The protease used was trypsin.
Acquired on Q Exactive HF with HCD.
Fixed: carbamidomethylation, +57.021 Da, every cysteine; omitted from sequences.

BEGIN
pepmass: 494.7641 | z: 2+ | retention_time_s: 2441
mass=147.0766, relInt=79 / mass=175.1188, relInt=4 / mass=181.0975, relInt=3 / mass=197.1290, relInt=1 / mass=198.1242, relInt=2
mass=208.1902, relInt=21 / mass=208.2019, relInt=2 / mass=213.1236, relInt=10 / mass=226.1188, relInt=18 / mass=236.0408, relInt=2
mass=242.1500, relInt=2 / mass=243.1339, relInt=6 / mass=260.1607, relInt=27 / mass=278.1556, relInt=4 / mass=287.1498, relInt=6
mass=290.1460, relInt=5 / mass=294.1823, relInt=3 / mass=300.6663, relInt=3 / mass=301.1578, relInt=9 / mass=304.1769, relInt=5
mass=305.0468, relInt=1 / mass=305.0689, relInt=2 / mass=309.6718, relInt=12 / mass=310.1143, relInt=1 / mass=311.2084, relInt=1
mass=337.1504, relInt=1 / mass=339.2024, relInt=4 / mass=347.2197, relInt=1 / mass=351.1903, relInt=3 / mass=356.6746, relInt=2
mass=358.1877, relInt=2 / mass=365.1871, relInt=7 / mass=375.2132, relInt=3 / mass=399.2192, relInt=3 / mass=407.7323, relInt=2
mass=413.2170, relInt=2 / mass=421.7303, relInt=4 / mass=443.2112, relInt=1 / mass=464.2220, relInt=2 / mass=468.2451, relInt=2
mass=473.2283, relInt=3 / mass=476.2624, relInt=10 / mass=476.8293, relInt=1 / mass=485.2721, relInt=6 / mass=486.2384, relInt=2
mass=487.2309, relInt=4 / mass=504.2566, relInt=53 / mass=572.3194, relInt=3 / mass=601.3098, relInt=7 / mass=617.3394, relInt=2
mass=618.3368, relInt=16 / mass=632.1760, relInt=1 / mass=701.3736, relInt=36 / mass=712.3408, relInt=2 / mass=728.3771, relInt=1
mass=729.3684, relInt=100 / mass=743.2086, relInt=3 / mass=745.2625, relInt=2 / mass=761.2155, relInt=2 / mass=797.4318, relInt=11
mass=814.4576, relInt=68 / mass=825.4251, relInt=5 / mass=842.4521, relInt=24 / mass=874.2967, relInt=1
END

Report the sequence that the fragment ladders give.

Taking the precursor at m/z 494.7641 with its charge of 2+, we get a neutral mass of 987.514 Da.

From the C-terminus, the y series, with water plus one proton (19.018) as its origin:
y1 147.0766: +128.0588 = Q
y2 260.1607: +113.0841 = L/I
y4 485.2721: +225.1114 = a gap that could be P + Q
Last y ion to MH+: 503.25 = a stretch that the mass alone does not identify

b series | from N-terminus | start H+ (1.007):
b2 304.1769: +303.1696 = a gap that could be F + R
b3 375.2132: +71.0363 = A
b4 504.2566: +129.0434 = E
b5 601.3098: +97.0532 = P
b6 729.3684: +128.0586 = Q
b7 842.4521: +113.0837 = L/I
Difference between MH+ less water and the last b ion: 128.06 = Q

The steps fix [303.1696]AEPQLQ, where a mass stands for residues that they leave open. Any L could be I.

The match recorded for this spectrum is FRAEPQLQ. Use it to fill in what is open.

Gap 303.1696 -> FR (303.170)
The whole peptide comes to 987.514 Da, against 987.514 measured.

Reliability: 99%
Ion assignments: 147.0766 y1, 198.1242 int(PQ-CO), 226.1188 int(PQ), 242.1500 y2-H2O, 243.1339 y2-NH3, 260.1607 y2, 287.1498 b2-NH3, 301.1578 b5++, 304.1769 b2, 339.2024 int(PQL), 347.2197 a3, 356.6746 b6-NH3++, 358.1877 b3-NH3, 365.1871 b6++, 375.2132 b3, 413.2170 b7-NH3++, 421.7303 b7++, 468.2451 y4-NH3, 476.2624 a4, 485.2721 y4, 487.2309 b4-NH3, 504.2566 b4, 601.3098 b5, 701.3736 a6, 712.3408 b6-NH3, 729.3684 b6, 814.4576 a7, 825.4251 b7-NH3, 842.4521 b7